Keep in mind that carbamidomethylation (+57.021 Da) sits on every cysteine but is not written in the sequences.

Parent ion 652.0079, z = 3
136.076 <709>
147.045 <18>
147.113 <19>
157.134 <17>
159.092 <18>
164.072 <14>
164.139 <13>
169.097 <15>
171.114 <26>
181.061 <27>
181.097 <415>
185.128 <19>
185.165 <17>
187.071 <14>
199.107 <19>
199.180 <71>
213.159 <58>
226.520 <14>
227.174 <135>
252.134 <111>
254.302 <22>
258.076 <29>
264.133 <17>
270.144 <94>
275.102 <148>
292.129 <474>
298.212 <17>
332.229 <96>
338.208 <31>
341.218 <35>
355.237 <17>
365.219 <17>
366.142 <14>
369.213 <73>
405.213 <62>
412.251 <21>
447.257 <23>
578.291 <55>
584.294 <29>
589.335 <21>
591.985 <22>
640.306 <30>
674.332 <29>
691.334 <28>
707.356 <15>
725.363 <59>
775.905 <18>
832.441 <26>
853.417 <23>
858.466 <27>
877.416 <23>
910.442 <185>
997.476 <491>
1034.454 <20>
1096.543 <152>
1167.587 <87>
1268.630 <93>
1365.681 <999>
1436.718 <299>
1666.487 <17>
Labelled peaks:
147.113 y1 +K
332.229 y3 +GK
447.257 y4 +D
578.291 y5 +M
725.363 y6 +F
853.417 y7 +Q
910.442 y8 +G
997.476 y9 +S
1096.543 y10 +V
1167.587 y11 +A
584.294 y11²⁺
1268.630 y12 +T
1365.681 y13 +P
1436.718 y14 +A
292.129 b2 +YQ
405.213 b3 +I
589.335 b5 +LA
858.466 b8 +PTA
707.356 y6-H2O
275.102 b2-NH3
264.133 a2
157.134 internal LA-CO
169.097 internal AP
171.114 internal AV
181.097 internal PT-H2O
185.128 internal LA
199.107 internal PT
199.180 internal IL-CO
227.174 internal IL
252.134 internal APT-H2O
270.144 internal APT
298.212 internal ILA
355.237 internal QIL
369.213 internal PTAV
136.076 immonium Y
Peptide: YQILAPTAVSGQFMDGKK, very strong
Error: -0.6 ppm
Backbone bonds with an ion: 15 of 17
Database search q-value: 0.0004
Protein match: Myosin motor domain-containing protein (NEMVEDRAFT_v1g60683, A7RUF8)
Organism: Nematostella vectensis
Neutral mass: 1953.002 Da
Residues whose order the peaks leave open: Y1-Q2, G16-K17

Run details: Sample: Nematostella vectensis. The peptides come from proteins digested with trypsin. The spectra were recorded on Q Exactive. Peaks come from MaxQuant's processed lists, in which most multiply charged fragments are given as 1+.